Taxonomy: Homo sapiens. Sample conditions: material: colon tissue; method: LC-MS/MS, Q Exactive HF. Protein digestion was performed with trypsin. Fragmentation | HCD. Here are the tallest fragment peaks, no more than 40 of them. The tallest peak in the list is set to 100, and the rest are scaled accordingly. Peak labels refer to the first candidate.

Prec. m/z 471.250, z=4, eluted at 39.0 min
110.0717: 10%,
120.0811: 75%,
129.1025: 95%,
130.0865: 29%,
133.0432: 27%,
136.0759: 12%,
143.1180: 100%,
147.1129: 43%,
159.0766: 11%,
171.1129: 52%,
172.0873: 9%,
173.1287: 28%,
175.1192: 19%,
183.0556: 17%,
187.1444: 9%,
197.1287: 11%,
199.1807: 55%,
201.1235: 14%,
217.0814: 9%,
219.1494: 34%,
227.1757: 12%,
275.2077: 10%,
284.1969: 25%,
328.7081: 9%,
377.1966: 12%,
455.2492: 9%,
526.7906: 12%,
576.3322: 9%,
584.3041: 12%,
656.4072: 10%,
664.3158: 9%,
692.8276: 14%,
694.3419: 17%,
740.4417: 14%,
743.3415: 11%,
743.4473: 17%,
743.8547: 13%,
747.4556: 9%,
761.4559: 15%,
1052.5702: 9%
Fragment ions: {"120.0811": "immonium F", "129.1025": "y1-H2O+", "130.0865": "y1-NH3+", "133.0432": "immonium C(cam)", "143.1180": "a2+", "147.1129": "y1+", "159.0766": "int. TG", "171.1129": "b2+", "199.1807": "int. LI-CO", "227.1757": "int. LI", "275.2077": "y2+", "284.1969": "b3+", "526.7906": "y10++", "576.3322": "y5+", "584.3041": "y11++", "664.3158": "y12++", "692.8276": "y13++", "743.4473": "y7-H2O+", "761.4559": "y7+", "1052.5702": "y10+"}
Shortlist: {"AVLITGC[Carbamidomethyl]DSGFGKETAKK": "very strong"}
Explained intensity: 69%
Bond coverage: 10 of 17
From protein: 11-beta-hydroxysteroid dehydrogenase type 2 (HSD11B2, P80365)
Protein positions: 84-101
Organism: Homo sapiens